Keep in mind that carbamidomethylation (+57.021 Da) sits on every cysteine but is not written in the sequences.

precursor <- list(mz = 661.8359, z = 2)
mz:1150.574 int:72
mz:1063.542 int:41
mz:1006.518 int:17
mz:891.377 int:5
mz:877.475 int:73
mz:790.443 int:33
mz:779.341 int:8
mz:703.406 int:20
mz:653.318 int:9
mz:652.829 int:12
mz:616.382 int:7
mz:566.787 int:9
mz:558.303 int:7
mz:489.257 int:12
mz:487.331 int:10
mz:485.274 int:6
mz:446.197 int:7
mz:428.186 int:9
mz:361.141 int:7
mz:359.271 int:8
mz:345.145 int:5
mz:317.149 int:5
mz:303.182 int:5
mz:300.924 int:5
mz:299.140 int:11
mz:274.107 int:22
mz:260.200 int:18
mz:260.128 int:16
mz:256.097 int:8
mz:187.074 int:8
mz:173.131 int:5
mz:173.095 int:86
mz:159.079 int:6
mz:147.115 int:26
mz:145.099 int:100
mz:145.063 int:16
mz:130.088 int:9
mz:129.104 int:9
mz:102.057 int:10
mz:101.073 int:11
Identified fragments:
145.099 → a2
173.095 → b2
877.475 → y8
1150.574 → y11
1063.542 → y10
790.443 → y7
147.115 → y1
274.107 → internal SGE
703.406 → y6
260.200 → y2
1006.518 → y9
145.063 → internal SG
260.128 → b3
652.829 → p-H2O++
101.073 → immonium Q
299.140 → b4-H2O
487.331 → y4
102.057 → immonium E
129.104 → y1-H2O
428.186 → b5-H2O
653.318 → p-NH3++
566.787 → y11-H2O++
130.088 → y1-NH3
359.271 → y3
187.074 → internal GE
256.097 → internal SGE-H2O
446.197 → b5
361.141 → internal SGES
159.079 → internal AS
345.145 → internal SEQ
317.149 → b4
Assignment: TASGESSSEQVIK (almost certain)
PTMs: none; Chemical formula: C53H91N15O24; Monoisotopic mass: 1321.6361 Da; Precursor error: +15.9 ppm; Matched intensity: 92%; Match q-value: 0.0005; Organism: Brochothrix thermosphacta

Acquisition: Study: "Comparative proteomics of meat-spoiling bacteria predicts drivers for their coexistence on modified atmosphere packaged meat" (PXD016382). Proteins were cut into peptides with trypsin. Spectra from Q Exactive HF-X, fragmentation method HCD.